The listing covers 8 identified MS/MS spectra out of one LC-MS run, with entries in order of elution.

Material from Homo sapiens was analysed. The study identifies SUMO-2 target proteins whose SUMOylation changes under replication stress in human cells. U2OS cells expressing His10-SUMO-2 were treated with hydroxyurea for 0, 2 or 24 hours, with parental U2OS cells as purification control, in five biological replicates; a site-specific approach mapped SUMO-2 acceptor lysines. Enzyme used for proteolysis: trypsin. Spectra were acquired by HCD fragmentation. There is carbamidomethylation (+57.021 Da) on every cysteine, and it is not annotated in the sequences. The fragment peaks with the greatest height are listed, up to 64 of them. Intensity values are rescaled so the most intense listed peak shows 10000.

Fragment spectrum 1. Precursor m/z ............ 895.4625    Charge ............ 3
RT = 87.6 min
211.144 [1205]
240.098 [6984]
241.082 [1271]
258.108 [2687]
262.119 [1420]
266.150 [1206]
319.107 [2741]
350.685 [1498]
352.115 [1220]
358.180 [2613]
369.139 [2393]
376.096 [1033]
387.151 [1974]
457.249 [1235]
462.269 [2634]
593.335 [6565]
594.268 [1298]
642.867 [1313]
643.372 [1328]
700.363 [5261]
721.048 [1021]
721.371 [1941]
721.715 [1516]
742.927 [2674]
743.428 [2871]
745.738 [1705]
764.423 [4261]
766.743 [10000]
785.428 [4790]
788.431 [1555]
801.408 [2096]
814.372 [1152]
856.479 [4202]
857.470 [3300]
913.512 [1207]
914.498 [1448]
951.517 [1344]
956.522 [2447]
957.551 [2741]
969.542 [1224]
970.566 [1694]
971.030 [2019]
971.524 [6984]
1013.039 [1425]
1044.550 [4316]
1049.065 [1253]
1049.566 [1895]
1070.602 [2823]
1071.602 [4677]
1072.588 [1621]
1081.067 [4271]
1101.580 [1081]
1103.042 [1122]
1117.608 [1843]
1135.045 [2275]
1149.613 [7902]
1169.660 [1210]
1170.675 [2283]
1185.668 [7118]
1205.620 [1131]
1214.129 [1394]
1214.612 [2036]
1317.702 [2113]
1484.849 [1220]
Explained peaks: 1185.67 y10+ | 593.34 y10++ | 642.87 y11++ +V | 1484.85 y13+ +SL | 742.93 y13++ | 913.51 y16++ +NNI | 971.03 y17++ +D | 1044.55 y18++ +M(ox) | 1149.61 y20++ +PI | 766.74 y20+++ | 1214.13 y21++ +E | 258.11 b2+ +EQ | 387.15 b3+ +E | 462.27 y8-H2O++ | 1070.60 y9-H2O+ | 1117.61 y20-CH4SO++ | 1205.62 y21-NH3++ | 240.10 b2-H2O+ | 241.08 b2-NH3+ | 369.14 b3-H2O+ | 358.18 int(PIM(ox)) | 643.37 y11++ isotope | 743.43 y13++ isotope
Top candidate: EQEPIM(ox)DNNISLVPFERPAVIEK
Estimated probability: 0.90
Theoretical neutral mass: 2683.3527 Da | Precursor mass error: +4.8 ppm | Protein: Zinc finger protein Helios (IKZF2, Q9UKS7) | Protein positions: 246-268 | Observed mass: 2683.366 Da

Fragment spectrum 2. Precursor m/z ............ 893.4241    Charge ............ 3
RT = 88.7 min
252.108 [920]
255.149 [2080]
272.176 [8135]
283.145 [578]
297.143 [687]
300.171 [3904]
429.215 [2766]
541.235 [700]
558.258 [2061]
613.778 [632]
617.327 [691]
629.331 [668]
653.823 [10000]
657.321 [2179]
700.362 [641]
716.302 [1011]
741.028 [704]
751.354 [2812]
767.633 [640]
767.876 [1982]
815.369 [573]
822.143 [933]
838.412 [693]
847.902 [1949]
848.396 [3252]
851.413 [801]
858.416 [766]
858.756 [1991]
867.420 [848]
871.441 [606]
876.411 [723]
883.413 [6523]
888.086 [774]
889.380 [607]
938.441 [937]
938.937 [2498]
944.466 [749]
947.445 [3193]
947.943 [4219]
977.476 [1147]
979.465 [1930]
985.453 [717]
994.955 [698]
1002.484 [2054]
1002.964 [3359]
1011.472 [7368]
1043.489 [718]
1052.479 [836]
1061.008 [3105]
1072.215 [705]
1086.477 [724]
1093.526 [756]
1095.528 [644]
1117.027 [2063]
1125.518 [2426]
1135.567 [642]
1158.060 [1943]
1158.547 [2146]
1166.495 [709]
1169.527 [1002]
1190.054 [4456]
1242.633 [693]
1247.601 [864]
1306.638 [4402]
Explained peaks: 297.14 y4++ | 1306.64 y11+ | 653.82 y11++ | 767.88 y13++ +LD | 847.90 y14++ +C | 883.41 y15++ +A | 947.45 y16++ +Q | 1011.47 y17++ +Q | 1061.01 y18++ +V | 1125.52 y19++ +E | 1190.05 y20++ +E | 300.17 b2+ +WL | 429.22 b3+ +E | 558.26 b4+ +E | 657.32 b5+ +V | 851.41 y15-CH4SO++ | 938.44 y16-H2O++ | 938.94 y16-NH3++ | 1002.48 y17-H2O++ | 1002.96 y17-NH3++ | 1052.48 y18-NH3++ | 1093.53 y19-CH4SO++ | 1117.03 y19-NH3++ | 272.18 a2+ | 629.33 a5+ | 848.40 y14++ isotope | 947.94 y16++ isotope
Top candidate: WLEEVQQACLDPSSLTLDDM(ox)RR
Estimated probability: 0.90
Theoretical neutral mass: 2677.2476 Da | Precursor mass error: +1.1 ppm | Protein: Lysine-specific demethylase 5B (KDM5B, Q9UGL1) | Protein positions: 919-940 | Observed mass: 2677.250 Da

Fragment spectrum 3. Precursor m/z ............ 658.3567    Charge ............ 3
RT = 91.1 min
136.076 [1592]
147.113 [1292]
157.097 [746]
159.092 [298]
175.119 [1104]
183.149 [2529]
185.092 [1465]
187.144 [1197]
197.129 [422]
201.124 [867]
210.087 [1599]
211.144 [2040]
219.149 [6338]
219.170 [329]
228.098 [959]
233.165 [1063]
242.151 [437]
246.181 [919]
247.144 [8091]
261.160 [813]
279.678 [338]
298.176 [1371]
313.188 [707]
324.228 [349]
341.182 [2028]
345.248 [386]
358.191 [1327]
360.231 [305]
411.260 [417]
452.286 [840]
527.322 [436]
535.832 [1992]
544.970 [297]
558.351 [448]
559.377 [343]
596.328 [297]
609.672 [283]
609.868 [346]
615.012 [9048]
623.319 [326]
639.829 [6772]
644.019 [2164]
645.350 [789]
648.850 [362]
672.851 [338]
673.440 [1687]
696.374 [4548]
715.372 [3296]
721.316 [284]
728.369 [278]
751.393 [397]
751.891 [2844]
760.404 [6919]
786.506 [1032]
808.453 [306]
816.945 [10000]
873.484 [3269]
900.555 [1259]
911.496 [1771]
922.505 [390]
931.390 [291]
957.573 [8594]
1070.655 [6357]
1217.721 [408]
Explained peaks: 175.12 y1+ +R | 558.35 y4+ +NLR | 279.68 y4++ | 639.83 y10++ | 696.37 y11++ +L | 760.40 y12++ +Q | 816.95 y13++ +L | 544.97 y13+++ | 873.48 y14++ +L | 615.01 y15+++ +P | 228.10 b2+ +(carb)-SP | 341.18 b3+ +L | 751.39 y12-H2O++ | 751.89 y12-NH3++ | 210.09 b2-H2O+ | 313.19 a3+ | 324.23 int(PLL) | 452.29 int(PLLQ) | 721.32 int(PHIEED)
Top candidate: (carb)-SPLLQLPHIEEDNLRR
Estimated probability: 0.90
Theoretical neutral mass: 1972.0490 Da | Precursor mass error: -0.4 ppm | Protein: Translocation protein SEC63 homolog (SEC63, Q9UGP8) | Protein positions: 382-397 | Observed mass: 1972.048 Da

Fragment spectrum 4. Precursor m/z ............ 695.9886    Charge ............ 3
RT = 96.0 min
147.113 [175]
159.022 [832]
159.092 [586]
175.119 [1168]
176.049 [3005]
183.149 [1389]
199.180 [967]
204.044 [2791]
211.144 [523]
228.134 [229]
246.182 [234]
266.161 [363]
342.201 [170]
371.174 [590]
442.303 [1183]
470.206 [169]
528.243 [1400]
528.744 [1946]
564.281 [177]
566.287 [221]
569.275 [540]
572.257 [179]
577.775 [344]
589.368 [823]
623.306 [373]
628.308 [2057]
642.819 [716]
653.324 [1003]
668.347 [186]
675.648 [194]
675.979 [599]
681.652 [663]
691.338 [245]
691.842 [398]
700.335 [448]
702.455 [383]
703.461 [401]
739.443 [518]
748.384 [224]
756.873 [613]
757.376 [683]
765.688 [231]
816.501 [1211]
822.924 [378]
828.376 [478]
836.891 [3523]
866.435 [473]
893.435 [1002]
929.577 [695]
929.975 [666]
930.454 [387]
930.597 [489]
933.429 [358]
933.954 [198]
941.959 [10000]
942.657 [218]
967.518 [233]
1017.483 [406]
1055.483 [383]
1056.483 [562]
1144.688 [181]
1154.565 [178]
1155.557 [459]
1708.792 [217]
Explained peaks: 175.12 y1+ +R | 566.29 y4+ +YLD | 653.32 y5+ +S | 866.44 y7+ +NV | 642.82 y10++ +RFD | 700.34 y11++ +D | 756.87 y12++ +L | 836.89 y13++ +C | 893.44 y14++ +I | 941.96 y15++ +P | 628.31 y15+++ | 204.04 b1+ +(carb)-C | 828.38 y13-NH3++ | 176.05 a1+ | 183.15 int(PI-CO) | 211.14 int(PI) | 371.17 int(PIC) | 757.38 y12++ isotope
Top candidate: (carb)-CPICLDRFDNVSYLDR
Estimated probability: 0.99
Theoretical neutral mass: 2084.9408 Da | Precursor mass error: +1.5 ppm | Protein: E3 ubiquitin-protein ligase Topors (TOPORS, Q9NS56) | Protein positions: 103-118 | Observed mass: 2084.944 Da

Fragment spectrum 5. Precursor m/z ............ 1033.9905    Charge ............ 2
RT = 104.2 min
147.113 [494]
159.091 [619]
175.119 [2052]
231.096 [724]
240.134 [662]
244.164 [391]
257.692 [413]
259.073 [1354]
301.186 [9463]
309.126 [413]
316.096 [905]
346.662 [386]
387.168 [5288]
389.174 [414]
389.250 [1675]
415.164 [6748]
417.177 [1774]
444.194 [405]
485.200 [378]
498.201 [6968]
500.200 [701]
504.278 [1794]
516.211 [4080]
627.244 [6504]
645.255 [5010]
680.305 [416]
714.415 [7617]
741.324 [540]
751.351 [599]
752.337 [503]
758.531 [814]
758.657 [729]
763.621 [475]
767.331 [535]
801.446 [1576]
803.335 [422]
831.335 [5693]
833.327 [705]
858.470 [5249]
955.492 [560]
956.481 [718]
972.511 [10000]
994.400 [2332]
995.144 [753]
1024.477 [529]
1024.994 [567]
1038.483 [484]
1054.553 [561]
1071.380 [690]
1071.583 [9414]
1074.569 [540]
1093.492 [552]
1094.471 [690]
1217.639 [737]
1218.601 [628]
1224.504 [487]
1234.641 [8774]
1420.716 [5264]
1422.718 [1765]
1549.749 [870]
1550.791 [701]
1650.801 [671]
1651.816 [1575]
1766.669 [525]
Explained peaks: 175.12 y1+ +R | 389.25 y3+ +TL | 504.28 y4+ +D | 714.42 y6+ +PI | 801.45 y7+ +S | 858.47 y8+ +G | 972.51 y9+ +N | 1071.58 y10+ +V | 1234.64 y11+ +Y | 1420.72 y12+ +W | 1549.75 y13+ +E | 1650.80 y14+ +T | 417.18 b4+ | 955.49 y9-NH3+ | 1054.55 y10-NH3+ | 1024.99 p-H2O++ | 231.10 int(TE) | 159.09 imm(W)
Top candidate: Q(deam)MGVTEWYVNGSPIDTLR
Estimated probability: 0.90
Theoretical neutral mass: 2065.9779 Da | Precursor mass error: -5.5 ppm | Protein: Protein Wiz (WIZ, O95785) | Protein positions: 1068-1085 | Observed mass: 2065.966 Da

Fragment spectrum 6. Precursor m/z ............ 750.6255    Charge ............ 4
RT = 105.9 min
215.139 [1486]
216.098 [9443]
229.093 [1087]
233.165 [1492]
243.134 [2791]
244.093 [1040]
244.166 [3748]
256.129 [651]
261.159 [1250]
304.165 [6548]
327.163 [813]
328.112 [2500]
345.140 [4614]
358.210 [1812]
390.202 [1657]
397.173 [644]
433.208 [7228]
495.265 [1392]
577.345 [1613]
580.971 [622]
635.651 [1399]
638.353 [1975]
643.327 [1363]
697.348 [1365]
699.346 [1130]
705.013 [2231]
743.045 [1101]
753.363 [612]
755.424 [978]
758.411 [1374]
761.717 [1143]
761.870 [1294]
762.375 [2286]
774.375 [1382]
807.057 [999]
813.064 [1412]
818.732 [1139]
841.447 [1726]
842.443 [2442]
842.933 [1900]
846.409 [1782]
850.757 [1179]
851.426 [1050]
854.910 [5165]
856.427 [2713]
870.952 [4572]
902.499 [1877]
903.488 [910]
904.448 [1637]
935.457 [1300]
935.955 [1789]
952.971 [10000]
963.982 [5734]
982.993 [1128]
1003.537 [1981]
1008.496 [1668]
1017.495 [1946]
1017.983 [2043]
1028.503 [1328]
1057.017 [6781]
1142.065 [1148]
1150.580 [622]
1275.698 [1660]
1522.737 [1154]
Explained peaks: 244.17 y2+ +PK | 577.35 y5+ +PVH | 1275.70 y11+ | 638.35 y11++ | 842.44 y15++ | 870.95 y16++ +G | 580.97 y16+++ | 963.98 y18++ +GE | 1028.50 y19++ +E | 1057.02 y20++ +G | 705.01 y20+++ | 1142.07 y22++ +GL | 761.72 y22+++ | 818.73 y24+++ +GN | 856.43 y25+++ +L | 304.17 b2+ +(carb)-FL | 433.21 b3+ +E | 774.38 b7+ | 699.35 b6-H2O+ | 229.09 int(GNG) | 244.09 int(GEG)
Top candidate: (carb)-FLELGNGLGEGEGPSSHPLGFHFPVHPK
Estimated probability: 0.99
Theoretical neutral mass: 2998.4726 Da | Precursor mass error: +0.1 ppm | Protein: Zinc finger protein 316 (ZNF316, A6NFI3) | Protein positions: 578-605 | Observed mass: 2998.473 Da

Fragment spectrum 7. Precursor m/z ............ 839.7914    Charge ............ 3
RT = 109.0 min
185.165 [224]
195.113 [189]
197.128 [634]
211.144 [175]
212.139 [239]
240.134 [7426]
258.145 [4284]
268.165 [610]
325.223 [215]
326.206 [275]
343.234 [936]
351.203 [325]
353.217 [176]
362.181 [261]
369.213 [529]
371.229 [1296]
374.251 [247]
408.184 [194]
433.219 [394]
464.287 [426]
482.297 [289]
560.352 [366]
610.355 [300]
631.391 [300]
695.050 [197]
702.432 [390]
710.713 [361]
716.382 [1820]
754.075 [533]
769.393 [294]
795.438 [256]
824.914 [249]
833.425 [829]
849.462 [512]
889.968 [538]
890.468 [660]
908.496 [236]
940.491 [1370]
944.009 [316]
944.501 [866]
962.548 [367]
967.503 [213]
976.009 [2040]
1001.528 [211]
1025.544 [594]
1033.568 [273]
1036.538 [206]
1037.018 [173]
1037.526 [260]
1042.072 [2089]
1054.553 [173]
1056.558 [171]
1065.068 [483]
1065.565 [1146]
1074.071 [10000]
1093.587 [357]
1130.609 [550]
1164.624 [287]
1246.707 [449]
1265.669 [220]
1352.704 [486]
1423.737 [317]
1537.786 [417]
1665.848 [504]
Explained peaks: 374.25 y3+ +ARK | 560.35 y5+ +SV | 631.39 y6+ +A | 702.43 y7+ +A | 849.46 y8+ +M(ox) | 962.55 y9+ +L | 1093.59 y10+ +M | 1164.62 y11+ +A | 1265.67 y12+ +T | 1352.70 y13+ +S | 1423.74 y14+ +A | 1537.79 y15+ +N | 769.39 y15++ | 1665.85 y16+ +Q | 833.43 y16++ | 889.97 y17++ +I | 940.49 y18++ +T | 976.01 y19++ +A | 1025.54 y20++ +V | 1074.07 y21++ +P | 1130.61 y22++ +L | 754.08 y22+++ | 258.15 b3+ +GTV | 371.23 b4+ +L | 824.91 y16-NH3++ | 908.50 y18-CH4SO++ | 944.01 y19-CH4SO++ | 967.50 y19-NH3++ | 1042.07 y21-CH4SO++ | 1065.07 y21-H2O++ | 1065.57 y21-NH3++ | 240.13 b3-H2O+ | 353.22 b4-H2O+ | 343.23 a4+ | 197.13 int(PV) | 211.14 int(LP) | 268.17 int(PVA) | 369.21 int(PVAT) | 482.30 int(PVATI) | 610.36 int(PVATIQ) | 890.47 y17++ isotope
Top candidate: GTVLPVATIQNASTAMLM(ox)AASVARK
Estimated probability: 0.99
Theoretical neutral mass: 2516.3455 Da | Precursor mass error: +2.7 ppm | Protein: Zinc finger protein 687 (ZNF687, Q8N1G0) | Protein positions: 398-422 | Observed mass: 2516.352 Da

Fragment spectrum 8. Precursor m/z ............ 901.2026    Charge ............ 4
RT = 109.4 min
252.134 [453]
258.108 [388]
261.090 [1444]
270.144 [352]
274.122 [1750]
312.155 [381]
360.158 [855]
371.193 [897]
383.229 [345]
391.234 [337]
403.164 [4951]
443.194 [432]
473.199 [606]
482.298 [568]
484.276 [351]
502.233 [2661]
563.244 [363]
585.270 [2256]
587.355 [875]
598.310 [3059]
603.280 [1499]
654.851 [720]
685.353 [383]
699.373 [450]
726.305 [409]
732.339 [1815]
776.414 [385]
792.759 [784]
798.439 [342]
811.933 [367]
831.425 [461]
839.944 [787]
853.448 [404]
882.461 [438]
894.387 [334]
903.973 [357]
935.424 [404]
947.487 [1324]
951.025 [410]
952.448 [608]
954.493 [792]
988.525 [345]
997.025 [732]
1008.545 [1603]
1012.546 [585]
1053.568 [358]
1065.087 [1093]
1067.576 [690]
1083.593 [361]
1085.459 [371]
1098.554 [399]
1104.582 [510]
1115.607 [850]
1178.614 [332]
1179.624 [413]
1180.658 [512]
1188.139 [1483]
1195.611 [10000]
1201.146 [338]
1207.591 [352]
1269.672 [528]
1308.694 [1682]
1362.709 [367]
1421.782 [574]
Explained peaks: 391.23 y3+ +FPK | 587.36 y5+ +PV | 853.45 y7+ +EH | 1098.55 y10+ +SGT | 1195.61 y11+ +P | 598.31 y11++ | 1308.69 y12+ +I | 654.85 y12++ | 1421.78 y13+ +I | 839.94 y16++ +GAE | 903.97 y17++ +Q | 947.49 y18++ +S | 997.03 y19++ +V | 1053.57 y20++ +L | 1188.14 y23++ +PAT | 1269.67 y24++ +Y | 1362.71 y26++ +GE | 274.12 b2+ +(carb)-VM | 403.16 b3+ +E | 502.23 b4+ +V | 603.28 b5+ +T | 935.42 b8+ +FQG | 831.43 y16-NH3++ | 1179.62 y23-NH3++ | 585.27 b5-H2O+ | 732.34 b6-H2O+ | 252.13 int(PAT-H2O) | 258.11 int(GAE) | 261.09 int(ME) | 270.14 int(PAT) | 360.16 int(MEV) | 371.19 int(GAEI) | 383.23 int(PATL) | 482.30 int(PATLV)
Top candidate: (carb)-VMEVTFQGEYPATLVSQGAEIIPSGTEHPVFPK
Estimated probability: 0.99
Theoretical neutral mass: 3600.7810 Da | Precursor mass error: +0.1 ppm | Protein: FMR1-interacting protein NUFIP2 (NUFIP2, Q7Z417) | Protein positions: 531-563 | Observed mass: 3600.781 Da